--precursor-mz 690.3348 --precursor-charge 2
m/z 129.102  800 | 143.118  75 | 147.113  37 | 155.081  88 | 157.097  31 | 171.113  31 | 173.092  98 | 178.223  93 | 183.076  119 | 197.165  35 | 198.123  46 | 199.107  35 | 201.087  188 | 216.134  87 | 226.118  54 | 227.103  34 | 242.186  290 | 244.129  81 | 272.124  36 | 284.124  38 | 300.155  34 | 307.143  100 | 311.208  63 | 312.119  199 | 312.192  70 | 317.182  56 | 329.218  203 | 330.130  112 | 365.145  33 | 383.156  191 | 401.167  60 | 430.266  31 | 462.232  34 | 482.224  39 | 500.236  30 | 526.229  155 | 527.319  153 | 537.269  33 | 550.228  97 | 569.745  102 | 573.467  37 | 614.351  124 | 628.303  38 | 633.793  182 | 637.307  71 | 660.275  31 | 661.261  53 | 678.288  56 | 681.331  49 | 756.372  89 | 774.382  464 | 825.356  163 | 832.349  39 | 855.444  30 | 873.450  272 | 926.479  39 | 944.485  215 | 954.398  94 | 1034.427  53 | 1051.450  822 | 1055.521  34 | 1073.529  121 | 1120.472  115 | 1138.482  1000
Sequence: IKSPEFQNEC[Carbamidomethyl]K
Match confidence: 0.99
Monoisotopic mass: 1378.6551 Da; Intensity explained: 63%; Bonds covered: 10 of 10; Stretches of unproven order: none
Assignments: 147.113 [y1]; 307.143 [y2]; 550.228 [y4]; 678.288 [y5]; 825.356 [y6]; 954.398 [y7]; 1051.450 [y8]; 526.229 [y8^2]; 1138.482 [y9]; 569.745 [y9^2]; 633.793 [y10^2]; 242.186 [b2]; 329.218 [b3]; 944.485 [b8]; 1073.529 [b9]; 537.269 [b9^2]; 129.102 [y1-18]; 660.275 [y5-18]; 661.261 [y5-17]; 1034.427 [y8-17]; 1120.472 [y9-18]; 311.208 [b3-18]; 312.192 [b3-17]; 926.479 [b8-18]; 1055.521 [b9-18]; 681.331 [prec-18^2]; 198.123 [internal KS-18]; 199.107 [internal PE-28]; 216.134 [internal KS]; 227.103 [internal PE]

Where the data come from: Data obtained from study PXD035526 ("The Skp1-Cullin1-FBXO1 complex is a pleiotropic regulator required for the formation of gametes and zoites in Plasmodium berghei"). Derived from Plasmodium berghei anka. Recorded for this sample: strain: ANKA; extract: anti-HA co-immunoprecipitation.